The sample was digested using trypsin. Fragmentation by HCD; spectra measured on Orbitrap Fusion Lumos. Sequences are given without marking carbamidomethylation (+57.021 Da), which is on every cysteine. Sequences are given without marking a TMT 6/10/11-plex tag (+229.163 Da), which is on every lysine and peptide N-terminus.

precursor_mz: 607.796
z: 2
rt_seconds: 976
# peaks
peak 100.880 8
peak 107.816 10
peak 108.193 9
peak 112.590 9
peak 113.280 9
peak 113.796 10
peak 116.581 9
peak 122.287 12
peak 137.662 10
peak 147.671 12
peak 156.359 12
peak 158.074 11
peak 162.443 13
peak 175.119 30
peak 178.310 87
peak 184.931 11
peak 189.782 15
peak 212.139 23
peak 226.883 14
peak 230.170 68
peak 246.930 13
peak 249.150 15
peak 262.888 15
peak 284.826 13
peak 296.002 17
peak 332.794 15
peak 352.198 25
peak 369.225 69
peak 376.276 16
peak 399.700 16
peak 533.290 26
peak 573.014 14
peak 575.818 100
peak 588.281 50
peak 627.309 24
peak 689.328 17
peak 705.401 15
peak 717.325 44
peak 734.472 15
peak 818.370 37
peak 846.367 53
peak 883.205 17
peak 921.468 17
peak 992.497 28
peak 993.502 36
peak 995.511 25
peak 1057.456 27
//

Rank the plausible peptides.
GGEDEEPPR
Conf.: 0.90

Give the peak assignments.
175.119 (y1) | 230.170 (intact tag) | 352.198 (y3-17) | 369.225 (y3) | 588.281 (b4) | 627.309 (y5) | 689.328 (a5) | 717.325 (b5) | 818.370 (a6) | 846.367 (b6)

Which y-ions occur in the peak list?
y1, y3 and y5.